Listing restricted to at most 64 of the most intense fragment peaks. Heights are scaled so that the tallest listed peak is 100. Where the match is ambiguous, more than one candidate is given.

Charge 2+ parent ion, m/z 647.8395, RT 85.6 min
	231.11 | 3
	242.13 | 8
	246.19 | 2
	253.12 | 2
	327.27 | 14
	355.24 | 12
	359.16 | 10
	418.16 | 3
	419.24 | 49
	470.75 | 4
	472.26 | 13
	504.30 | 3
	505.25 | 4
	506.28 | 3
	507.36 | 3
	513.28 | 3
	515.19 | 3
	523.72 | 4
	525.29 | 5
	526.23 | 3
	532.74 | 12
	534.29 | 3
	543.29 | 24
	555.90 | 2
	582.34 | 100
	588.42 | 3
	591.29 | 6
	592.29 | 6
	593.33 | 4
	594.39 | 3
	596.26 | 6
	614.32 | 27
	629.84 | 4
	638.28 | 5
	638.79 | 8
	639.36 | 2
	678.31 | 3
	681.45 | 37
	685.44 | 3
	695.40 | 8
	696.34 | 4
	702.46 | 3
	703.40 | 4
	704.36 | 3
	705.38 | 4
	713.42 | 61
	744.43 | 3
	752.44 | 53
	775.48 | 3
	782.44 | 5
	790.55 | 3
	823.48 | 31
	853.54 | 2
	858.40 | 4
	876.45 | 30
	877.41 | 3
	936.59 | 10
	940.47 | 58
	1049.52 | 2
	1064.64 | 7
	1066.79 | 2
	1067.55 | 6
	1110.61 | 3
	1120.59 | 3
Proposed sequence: TEQLAAVYPFR - firm
Mods: none
Precursor error: -5.6 ppm
Bonds covered: 8 of 10
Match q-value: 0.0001
Protein: V-type proton ATPase subunit C (AB1Y20_008614, A0AB34ITP9)
Residues: 27-37
Species: Prymnesium parvum
Neutral mass: 1293.664 Da
Assigned peaks:
- 419.24: y3
- 582.34: y4
- 681.45: y5
- 752.44: y6
- 823.48: y7
- 936.59: y8
- 1064.64: y9
- 532.74: y9^2
- 231.11: b2
- 359.16: b3
- 472.26: b4
- 543.29: b5
- 614.32: b6
- 713.42: b7
- 876.45: b8
- 1120.59: b10
- 525.29: b5-H2O
- 596.26: b6-H2O
- 695.40: b7-H2O
- 858.40: b8-H2O
- 685.44: a7
- 877.41: b8 iso1

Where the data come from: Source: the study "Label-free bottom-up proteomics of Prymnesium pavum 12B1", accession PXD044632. Organism: Prymnesium parvum. Experimental condition: strain: 12B1; material: lyophilized cell pellet; extract: tryptic peptides (urea/SDS lysate). The peptides result from digestion with trypsin. For these measurements the instrument was Orbitrap Fusion and fragmentation was done by CID. MS2 resolution: low (0.5 m/z tolerance).